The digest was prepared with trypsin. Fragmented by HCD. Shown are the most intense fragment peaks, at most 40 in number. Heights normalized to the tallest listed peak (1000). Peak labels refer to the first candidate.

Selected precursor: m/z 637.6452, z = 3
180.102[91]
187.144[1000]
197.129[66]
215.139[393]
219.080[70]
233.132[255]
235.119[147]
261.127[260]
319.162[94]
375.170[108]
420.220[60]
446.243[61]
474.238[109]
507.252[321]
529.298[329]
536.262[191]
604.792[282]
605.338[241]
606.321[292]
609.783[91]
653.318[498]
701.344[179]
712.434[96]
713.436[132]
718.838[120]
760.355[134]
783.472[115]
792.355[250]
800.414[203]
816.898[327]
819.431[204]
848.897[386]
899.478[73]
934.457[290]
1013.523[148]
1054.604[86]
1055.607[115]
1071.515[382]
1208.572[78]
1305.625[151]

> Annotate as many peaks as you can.
420.220 [y(4)]; 507.252 [y(5) +S]; 606.321 [y(6) +V]; 819.431 [y(8) +NV]; 934.457 [y(9) +D]; 1071.515 [y(10) +H]; 536.262 [y(10)^2+]; 1208.572 [y(11) +H]; 604.792 [y(11)^2+]; 718.838 [y(13)^2+ +MP]; 792.355 [y(14)^2+ +M(+15.99)]; 848.897 [y(15)^2+ +L]; 215.139 [b(2) +TL]; 760.355 [y(14)-CH4SO^2+]; 816.898 [y(15)-CH4SO^2+]; 197.129 [b(2)-H2O]; 187.144 [a(2)]; 235.119 [internal PH]

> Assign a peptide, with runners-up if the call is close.
TLLM(+15.99)MPHHDNVVSTSGR
Reliability: 95%
Another precursor seems to contribute: M(+15.99)LNVVGDPIDGK, 2+, precursor 637.33. Ions: 261.127 [b(2)]; 319.162 [y(3)]; 375.170 [b(3)]; 474.238 [b(4)]; 529.298 [y(5)]; 701.344 [y(7)]; 800.414 [y(8)]; 899.478 [y(9)]; 1013.523 [y(10)]